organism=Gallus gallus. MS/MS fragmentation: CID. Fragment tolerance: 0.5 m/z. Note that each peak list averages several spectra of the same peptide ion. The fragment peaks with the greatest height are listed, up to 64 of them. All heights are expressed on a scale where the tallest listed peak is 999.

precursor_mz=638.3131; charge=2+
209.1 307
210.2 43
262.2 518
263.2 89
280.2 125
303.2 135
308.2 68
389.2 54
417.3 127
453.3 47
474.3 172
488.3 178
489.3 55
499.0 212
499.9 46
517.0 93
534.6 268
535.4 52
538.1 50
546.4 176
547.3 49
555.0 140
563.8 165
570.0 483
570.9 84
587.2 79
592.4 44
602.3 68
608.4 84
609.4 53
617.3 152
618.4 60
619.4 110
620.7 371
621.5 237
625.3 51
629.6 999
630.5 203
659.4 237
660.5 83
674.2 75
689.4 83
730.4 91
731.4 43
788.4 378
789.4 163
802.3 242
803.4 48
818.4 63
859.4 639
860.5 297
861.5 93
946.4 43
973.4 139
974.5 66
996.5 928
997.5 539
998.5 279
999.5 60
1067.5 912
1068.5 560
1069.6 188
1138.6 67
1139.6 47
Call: HAAHAEINEAGR
Match probability: 0.99
Lower-ranked matches: none
Modifications: none
Calculated mass: 1274.6116 Da
Cleavages seen: 8 of 11
Organism: Gallus gallus
Labelled peaks: b2 209.1 | b3-H2O 262.2 | b3 280.2 | y3 303.2 | a4 389.2 | b4 417.3 | b5 488.3 | b5 iso1 489.3 | y9^2+ 499.0 | y10^2+ 534.6 | y5 546.4 | y5 iso1 547.3 | y11^2+ 570.0 | b6 617.3 | b6 iso1 618.4 | prec-H2O^2+ 629.6 | y6 659.4 | y6 iso1 660.5 | b7 730.4 | b7 iso1 731.4 | y7 788.4 | y7 iso1 789.4 | y8 859.4 | y8 iso1 860.5 | b9 973.4 | b9 iso1 974.5 | y9 996.5 | y9 iso1 997.5 | y10 1067.5 | y10 iso1 1068.5 | y11 1138.6 | y11 iso1 1139.6